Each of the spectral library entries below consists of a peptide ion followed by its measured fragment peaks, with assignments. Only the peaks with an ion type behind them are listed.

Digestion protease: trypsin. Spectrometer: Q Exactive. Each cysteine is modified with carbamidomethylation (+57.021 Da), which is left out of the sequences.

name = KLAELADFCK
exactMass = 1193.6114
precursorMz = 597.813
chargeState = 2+
peak_mz	norm. int. (%)	Ion
84.04	7.6	immonium E-H2O
84.08	100.0	immonium K-NH3
86.10	15.9	immonium L/I
101.11	8.1	a1
120.08	12.9	immonium F
129.10	88.4	y1-H2O
130.09	6.5	y1-NH3
133.04	9.7	immonium C(cam)
147.11	9.7	y1
185.13	5.4	int. LA
201.09	7.6	int. AE
224.18	4.9	b2-H2O
242.19	4.7	b2
300.16	6.6	int. LAD
307.14	30.9	y2
308.11	5.2	int. FC
314.17	10.4	int. LAE
454.21	29.7	y3
569.24	17.1	y4
640.28	20.0	y5
741.42	15.1	b7
753.36	20.0	y6
864.39	3.6	y7-H2O
882.40	14.1	y7
888.47	5.3	b8
953.44	60.0	y8
1066.52	25.4	y9
1194.62	15.7	parent
END
Confidence: almost certain, 99%